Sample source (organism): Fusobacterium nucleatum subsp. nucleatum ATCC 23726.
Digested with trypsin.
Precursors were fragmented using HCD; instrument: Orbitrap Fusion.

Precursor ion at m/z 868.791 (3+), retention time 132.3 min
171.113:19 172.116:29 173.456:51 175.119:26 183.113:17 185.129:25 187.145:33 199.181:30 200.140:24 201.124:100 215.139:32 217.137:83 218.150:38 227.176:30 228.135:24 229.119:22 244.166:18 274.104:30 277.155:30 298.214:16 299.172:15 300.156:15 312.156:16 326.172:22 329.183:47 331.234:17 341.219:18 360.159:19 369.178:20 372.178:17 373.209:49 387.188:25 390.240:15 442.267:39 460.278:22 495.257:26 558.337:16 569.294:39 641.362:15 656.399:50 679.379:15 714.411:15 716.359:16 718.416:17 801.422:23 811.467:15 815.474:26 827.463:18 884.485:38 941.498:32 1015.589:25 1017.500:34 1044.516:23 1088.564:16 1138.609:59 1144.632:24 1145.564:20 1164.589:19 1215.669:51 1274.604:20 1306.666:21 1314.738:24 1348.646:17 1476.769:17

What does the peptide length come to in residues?
24 residues.

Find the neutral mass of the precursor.
Multiplying (m/z − 1.00728) by 3 gives a neutral mass of 2603.351 Da.

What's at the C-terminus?
Lysine, i.e. K.

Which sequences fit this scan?
TLNILYIITDGIETC(cam)GGNPVEIAK
Match probability: 0.99
Could also be: none in contention

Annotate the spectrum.
* 218.150 = y2+
* 331.234 = y3+
* 460.278 = y4+
* 656.399 = y6+
* 827.463 = y8+
* 884.485 = y9+
* 1044.516 = y10+
* 1145.564 = y11+
* 1274.604 = y12+
* 1138.609 = y21++
* 215.139 = b2+
* 329.183 = b3+
* 442.267 = b4+
* 718.416 = b6+
* 200.140 = y2-H2O+
* 201.124 = y2-NH3+
* 312.156 = b3-NH3+
* 187.145 = a2+
* 274.104 = internal-TDG
* 300.156 = internal-GIE
* 326.172 = internal-PVE
* 341.219 = internal-LNI
* 387.188 = internal-ITDG
* 390.240 = internal-ILY
Probably co-isolated: MINASLIASEIIEMFPKDEVPEK (3+), giving y3+ 373.209, y8+ 941.498, y9+ 1088.564, y11+ 1348.646